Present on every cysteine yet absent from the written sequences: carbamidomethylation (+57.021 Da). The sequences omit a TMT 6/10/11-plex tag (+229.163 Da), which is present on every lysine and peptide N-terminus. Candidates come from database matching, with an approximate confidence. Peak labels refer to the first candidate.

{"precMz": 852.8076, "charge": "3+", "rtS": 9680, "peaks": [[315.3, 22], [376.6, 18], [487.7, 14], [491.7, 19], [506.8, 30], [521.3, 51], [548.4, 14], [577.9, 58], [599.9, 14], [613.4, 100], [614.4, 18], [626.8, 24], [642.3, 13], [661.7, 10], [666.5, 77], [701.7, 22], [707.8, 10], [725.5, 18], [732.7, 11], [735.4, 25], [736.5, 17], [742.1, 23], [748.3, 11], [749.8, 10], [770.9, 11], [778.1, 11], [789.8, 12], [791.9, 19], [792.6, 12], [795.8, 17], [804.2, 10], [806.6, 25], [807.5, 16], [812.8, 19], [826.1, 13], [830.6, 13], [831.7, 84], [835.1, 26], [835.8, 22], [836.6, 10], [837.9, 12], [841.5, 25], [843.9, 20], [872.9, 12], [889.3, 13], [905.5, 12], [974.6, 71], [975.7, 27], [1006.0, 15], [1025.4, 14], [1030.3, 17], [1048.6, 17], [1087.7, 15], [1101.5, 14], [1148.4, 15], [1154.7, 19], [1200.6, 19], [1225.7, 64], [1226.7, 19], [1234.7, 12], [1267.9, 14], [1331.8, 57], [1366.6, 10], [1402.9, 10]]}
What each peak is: y6 at 748.3, y8 at 974.6, y9 at 1087.7, y10 at 1234.7, y11 at 1331.8, y11^2 at 666.5, y12 at 1402.9, y12^2 at 701.7, y15^2 at 843.9, b3^2 at 315.3, b7^2 at 521.3, b8 at 1154.7, b8^2 at 577.9, b9 at 1225.7, b9^2 at 613.4, b11^2 at 735.4, b12^2 at 791.9, b4-NH3 at 725.5, b13-H2O^2 at 831.7, y8 M+1 at 975.7, b9 M+1 at 1226.7
Call: RQDLEGLIAPM[Oxidation]LPELEALFR
Conf.: very strong
Mods: oxidation on M11
Monoisotopic mass: 2555.3984 Da
Precursor error: +1.0 ppm
Explained intensity: 54%
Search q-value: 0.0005
Observed mass: 2555.401 Da
Residues the ladder does not order: R1-D3, L4-E5, G6-L7, P13-E14, L15-R20

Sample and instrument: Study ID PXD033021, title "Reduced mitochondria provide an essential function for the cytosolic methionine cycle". The biological material was derived from Paratrimastix pyriformis. Experimental condition: material: cells; tmt channels: differential centrifugation subcellular fractions (LOPIT). The enzyme used for digestion was trypsin. Which instrument and fragmentation? Orbitrap Fusion and CID. MS2 resolution: low (0.5 m/z tolerance).